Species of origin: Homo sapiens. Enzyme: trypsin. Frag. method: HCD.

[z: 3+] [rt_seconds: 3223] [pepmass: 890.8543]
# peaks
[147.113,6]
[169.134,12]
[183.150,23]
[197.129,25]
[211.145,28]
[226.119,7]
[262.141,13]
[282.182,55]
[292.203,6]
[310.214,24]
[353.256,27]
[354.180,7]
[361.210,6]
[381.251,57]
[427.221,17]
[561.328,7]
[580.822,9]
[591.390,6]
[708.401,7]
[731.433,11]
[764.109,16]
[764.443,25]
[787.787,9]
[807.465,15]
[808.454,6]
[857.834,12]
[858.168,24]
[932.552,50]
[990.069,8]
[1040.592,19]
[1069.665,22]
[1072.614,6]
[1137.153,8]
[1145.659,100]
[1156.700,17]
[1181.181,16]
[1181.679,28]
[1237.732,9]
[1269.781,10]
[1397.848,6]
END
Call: VPLAPITDPQQLQLSPLKGLSLVDK
ID confidence: 99%
Modified residues: none; Monoisotopic mass: 2669.5368 Da; Matched intensity: 91%; Backbone bonds with an ion: 16 of 24; Source protein: Ribonucleoside-diphosphate reductase subunit M2 (RRM2, P31350); Protein's organism: Homo sapiens; Order not fixed by the main ion series: P5-I6, P9-L12, P16-K18, G19-L20, S21-L22
Fragment annotation: y1 (147.113), y2 (262.141), y3 (361.210), y5 (561.328), y7 (731.433), y10 (1069.665), y11 (1156.700), y12 (1269.781), y13 (1397.848), y17^2+ (932.552), y18^2+ (990.069), y19^2+ (1040.592), y21^2+ (1145.659), y22^2+ (1181.181), y22^3+ (787.787), y23^2+ (1237.732), y24^3+ (857.834), b2 (197.129), b3 (310.214), b4 (381.251), b6 (591.390), b8 (807.465), y21-NH3^2+ (1137.153), b3-H2O (292.203), a2 (169.134), a4 (353.256), int. PL-CO (183.150), int. PL (211.145), int. PQ (226.119), int. PLA (282.182), int. PQQ (354.180), int. PITD (427.221), y24^3+ 13C (858.168), y22^2+ 13C (1181.679)